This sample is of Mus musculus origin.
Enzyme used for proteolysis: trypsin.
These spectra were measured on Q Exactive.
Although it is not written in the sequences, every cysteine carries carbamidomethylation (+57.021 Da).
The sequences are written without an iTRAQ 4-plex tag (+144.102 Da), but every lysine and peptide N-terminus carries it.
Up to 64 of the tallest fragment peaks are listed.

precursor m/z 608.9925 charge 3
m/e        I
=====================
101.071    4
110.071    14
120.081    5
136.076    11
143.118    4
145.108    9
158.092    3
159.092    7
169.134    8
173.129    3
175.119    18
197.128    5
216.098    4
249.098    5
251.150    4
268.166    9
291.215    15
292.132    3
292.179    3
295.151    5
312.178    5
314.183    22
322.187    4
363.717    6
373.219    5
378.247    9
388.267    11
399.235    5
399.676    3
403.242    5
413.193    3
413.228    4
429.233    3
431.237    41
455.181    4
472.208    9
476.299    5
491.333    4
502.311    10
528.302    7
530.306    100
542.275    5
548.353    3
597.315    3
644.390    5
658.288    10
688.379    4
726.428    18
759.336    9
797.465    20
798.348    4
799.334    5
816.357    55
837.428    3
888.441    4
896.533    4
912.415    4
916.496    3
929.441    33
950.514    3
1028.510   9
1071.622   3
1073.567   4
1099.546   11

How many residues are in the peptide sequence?
15 residues in total.

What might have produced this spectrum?
1. ASQVPVAVLGTWCHR - 0.99

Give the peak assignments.
530.306 b4; 816.357 y6; 431.237 b3; 929.441 y7; 797.465 b7; 726.428 b6; 175.119 y1; 110.071 imm(H); 1099.546 y9; 658.288 y4; 502.311 a4; 268.166 internal-PVA; 1028.510 y8; 145.108 whole tag; 472.208 y3; 759.336 y5; 169.134 internal-VP-CO; 159.092 imm(W); 197.128 internal-VP; 312.178 y2; 799.334 y6-NH3; 295.151 y2-NH3; 403.242 a3; 455.181 y3-NH3; 101.071 imm(Q); 798.348 y6-H2O; 896.533 b8; 912.415 y7-NH3; 216.098 internal-SQ; 413.228 b3-H2O; 158.092 y1-NH3; 399.676 y6-H2O 2+

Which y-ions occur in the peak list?
y1, y2, y3, y4, y5, y6, y7, y8 and y9.

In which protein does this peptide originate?
Phosphatidylinositol N-acetylglucosaminyltransferase subunit Q (Pigq, Q9QYT7), residues 55 to 69.

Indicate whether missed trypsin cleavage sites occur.
No missed cleavages.

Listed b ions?
b3, b4, b6, b7 and b8.